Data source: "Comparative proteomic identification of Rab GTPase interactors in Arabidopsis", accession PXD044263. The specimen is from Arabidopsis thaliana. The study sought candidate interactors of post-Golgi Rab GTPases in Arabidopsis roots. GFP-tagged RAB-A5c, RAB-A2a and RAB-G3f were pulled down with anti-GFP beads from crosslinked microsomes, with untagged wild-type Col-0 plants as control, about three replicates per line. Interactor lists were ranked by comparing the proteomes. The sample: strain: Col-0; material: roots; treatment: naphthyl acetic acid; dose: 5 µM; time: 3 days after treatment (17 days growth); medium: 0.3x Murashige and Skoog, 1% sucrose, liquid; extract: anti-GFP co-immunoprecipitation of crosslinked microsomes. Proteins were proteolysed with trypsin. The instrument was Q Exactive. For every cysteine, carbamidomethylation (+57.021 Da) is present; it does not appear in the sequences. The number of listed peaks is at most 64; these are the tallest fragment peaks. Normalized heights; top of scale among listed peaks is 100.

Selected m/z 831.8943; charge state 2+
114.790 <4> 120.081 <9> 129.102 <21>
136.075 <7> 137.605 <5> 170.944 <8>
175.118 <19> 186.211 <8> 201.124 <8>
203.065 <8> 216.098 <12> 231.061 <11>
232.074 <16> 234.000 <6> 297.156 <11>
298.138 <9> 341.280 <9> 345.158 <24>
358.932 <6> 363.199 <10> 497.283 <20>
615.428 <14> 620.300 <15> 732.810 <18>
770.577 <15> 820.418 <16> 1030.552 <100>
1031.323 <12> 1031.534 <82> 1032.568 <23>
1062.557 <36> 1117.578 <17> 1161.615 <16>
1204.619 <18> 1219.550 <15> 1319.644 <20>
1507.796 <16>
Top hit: DDLDSSPISIQESTR
Match confidence: secure, 99%
Alternative assignments: n/a
Monoisotopic mass: 1661.7744 Da | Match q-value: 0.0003 | Observed mass: 1661.774 Da | Stretches of unproven order: P7-I8, S9-I10, Q11-E12, S13-T14
Annotation:
ion	m/z
y_9	1030.552
y_12	1319.644
y_1	175.118
y_11	1204.619
y_10	1117.578
y_7	820.418
y_5	620.300
b_2	231.061
y_3	363.199
a_2	203.065